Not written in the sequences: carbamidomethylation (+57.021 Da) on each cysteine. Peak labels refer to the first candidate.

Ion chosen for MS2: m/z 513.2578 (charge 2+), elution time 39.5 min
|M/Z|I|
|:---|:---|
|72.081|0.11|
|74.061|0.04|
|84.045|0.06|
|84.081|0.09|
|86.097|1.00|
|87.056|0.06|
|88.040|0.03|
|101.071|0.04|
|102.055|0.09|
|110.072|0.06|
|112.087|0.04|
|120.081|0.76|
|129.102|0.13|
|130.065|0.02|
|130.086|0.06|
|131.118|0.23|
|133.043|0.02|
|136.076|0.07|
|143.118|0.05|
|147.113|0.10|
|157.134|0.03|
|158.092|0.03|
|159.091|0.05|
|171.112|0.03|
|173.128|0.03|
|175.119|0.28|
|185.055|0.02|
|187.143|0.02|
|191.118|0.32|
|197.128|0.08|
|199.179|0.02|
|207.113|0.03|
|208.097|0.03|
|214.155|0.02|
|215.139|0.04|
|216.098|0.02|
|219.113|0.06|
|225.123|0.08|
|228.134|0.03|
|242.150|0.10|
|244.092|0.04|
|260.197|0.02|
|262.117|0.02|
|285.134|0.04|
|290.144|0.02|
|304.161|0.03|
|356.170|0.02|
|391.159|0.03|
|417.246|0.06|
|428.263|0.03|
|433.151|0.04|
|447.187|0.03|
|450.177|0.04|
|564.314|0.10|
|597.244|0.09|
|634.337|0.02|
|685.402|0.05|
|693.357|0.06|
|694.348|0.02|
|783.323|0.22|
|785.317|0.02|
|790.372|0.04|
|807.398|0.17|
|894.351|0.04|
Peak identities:
175.119: y1 +R
304.161: y2 +E
417.246: y3 +L
564.314: y4 +F
693.357: y5 +E
807.398: y6 +N
219.113: b2 +AF
158.092: y1-NH3
790.372: y6-NH3
191.118: a2
216.098: internal NE-CO
244.092: internal NE
262.117: internal FN
391.159: internal FNE
84.045: immonium E-H2O
86.097: immonium L/I
87.056: immonium N
102.055: immonium E
112.087: immonium R-NH3
120.081: immonium F
Possible sequences:
- AFNEFLER (confident, 99%)
Modified residues: none | Molecular formula: C47H68N12O14 | Mass error: +3.2 ppm | Backbone bonds with an ion: 6 of 7 | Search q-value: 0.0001 | Protein match: Tumor necrosis factor alpha-induced protein 2 (TNFAIP2, Q03169) | Residues: 404-411 | Taxon: Homo sapiens | Observed mass: 1024.501 Da | Order not shown by the fragments: A1-F2

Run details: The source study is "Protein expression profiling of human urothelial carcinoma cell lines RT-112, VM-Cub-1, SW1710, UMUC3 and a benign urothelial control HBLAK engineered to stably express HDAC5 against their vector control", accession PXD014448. The sample was prepared from Homo sapiens. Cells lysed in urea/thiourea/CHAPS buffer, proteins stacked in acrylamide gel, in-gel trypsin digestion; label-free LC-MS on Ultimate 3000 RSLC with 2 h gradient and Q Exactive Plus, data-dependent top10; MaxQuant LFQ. The sample: strain: RT-112; material: cultured cells; genotype: HDAC5 overexpression (lentiviral); health: urothelial carcinoma; medium: DMEM GlutaMAX with 10% fetal calf serum. The enzyme used for digestion was trypsin. Spectra were acquired by HCD fragmentation.